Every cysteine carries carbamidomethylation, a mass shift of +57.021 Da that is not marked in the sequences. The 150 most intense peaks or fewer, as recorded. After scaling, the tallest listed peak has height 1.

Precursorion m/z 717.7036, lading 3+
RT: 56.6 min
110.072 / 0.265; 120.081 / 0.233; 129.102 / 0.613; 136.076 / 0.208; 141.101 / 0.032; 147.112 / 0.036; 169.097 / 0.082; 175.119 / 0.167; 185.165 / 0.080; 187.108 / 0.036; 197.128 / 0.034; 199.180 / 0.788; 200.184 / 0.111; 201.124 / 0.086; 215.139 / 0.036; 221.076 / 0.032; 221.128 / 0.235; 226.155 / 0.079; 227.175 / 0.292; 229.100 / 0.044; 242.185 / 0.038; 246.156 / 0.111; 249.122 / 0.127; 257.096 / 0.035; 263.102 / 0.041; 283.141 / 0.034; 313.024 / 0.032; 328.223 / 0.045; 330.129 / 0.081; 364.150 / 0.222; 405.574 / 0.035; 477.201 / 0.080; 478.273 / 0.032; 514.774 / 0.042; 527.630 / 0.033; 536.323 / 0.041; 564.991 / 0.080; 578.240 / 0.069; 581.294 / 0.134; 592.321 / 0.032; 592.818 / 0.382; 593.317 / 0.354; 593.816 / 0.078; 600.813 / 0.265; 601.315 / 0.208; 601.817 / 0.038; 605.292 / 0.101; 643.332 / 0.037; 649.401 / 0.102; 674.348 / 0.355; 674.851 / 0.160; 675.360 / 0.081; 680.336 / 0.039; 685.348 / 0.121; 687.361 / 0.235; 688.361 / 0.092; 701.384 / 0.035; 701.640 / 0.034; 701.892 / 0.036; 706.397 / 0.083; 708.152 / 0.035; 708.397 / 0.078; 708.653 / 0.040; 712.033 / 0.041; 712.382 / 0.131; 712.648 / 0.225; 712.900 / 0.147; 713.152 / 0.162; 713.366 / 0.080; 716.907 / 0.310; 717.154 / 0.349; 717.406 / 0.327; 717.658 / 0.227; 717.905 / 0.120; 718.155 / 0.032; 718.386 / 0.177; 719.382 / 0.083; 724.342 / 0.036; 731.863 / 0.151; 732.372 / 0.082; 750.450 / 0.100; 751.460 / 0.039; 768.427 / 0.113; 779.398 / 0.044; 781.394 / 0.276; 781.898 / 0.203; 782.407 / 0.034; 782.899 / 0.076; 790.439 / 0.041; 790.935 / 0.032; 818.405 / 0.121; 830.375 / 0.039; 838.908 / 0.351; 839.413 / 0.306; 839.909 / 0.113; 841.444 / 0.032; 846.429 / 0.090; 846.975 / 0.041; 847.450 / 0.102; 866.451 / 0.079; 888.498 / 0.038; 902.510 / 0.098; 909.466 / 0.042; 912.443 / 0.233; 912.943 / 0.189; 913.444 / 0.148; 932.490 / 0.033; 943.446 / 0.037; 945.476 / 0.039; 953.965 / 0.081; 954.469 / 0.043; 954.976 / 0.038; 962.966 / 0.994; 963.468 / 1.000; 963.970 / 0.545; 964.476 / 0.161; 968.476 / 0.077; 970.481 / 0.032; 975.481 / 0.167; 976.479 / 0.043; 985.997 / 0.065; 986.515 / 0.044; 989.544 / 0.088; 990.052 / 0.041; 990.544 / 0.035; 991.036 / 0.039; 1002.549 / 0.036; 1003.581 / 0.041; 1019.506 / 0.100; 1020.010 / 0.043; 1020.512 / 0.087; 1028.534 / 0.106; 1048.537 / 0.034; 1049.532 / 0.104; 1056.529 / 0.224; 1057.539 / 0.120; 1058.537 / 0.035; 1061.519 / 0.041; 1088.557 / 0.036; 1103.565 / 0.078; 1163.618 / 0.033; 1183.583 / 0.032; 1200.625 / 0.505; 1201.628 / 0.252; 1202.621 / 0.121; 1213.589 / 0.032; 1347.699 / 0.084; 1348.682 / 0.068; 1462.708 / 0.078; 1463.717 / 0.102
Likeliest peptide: IITFDVDFPKEQLTEEAR (99%)
Modifications: none
Calculated mass: 2150.0895 Da
Source protein: DnaJ homolog subfamily B member 11 (DNAJB11, Q9UBS4)
Position in protein: 319-336
Protein's organism: Homo sapiens
Neutral mass: 2150.089 Da
Order not shown by the fragments: Q12-L13, T14-E16
Assignments: 120.081: imm(F); 175.119: y1; 197.128: internal IT-18; 199.180: a2; 200.184: a2 13C; 215.139: internal IT; 221.128: internal TF-28; 226.155: internal PK; 227.175: b2; 246.156: y2; 249.122: internal TF; 263.102: internal FD; 328.223: b3; 330.129: internal DVD; 364.150: internal TFD; 477.201: internal FDVD; 600.813: y10^2; 601.315: y10^2 13C; 601.817: y10^2 13C2; 605.292: y5; 674.348: y11^2; 674.851: y11^2 13C; 712.033: precursor-17^3; 731.863: y12^2; 781.394: y13^2; 781.898: y13^2 13C; 838.908: y14^2; 839.413: y14^2 13C; 839.909: y14^2 13C2; 846.429: y7; 912.443: y15^2; 912.943: y15^2 13C; 913.444: y15^2 13C2; 953.965: y16-18^2; 954.469: y16-18^2 13C; 954.976: y16-18^2 13C2; 962.966: y16^2; 963.468: y16^2 13C; 963.970: y16^2 13C2; 964.476: y16^2 13C3; 975.481: y8; 976.479: y8 13C; 1019.506: y17^2; 1020.010: y17^2 13C; 1020.512: y17^2 13C2; 1048.537: b9; 1103.565: y9; 1183.583: y10-17; 1200.625: y10; 1201.628: y10 13C; 1202.621: y10 13C2; 1347.699: y11; 1462.708: y12; 1463.717: y12 13C

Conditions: The analysed material came from Homo sapiens. The fragments were produced by HCD.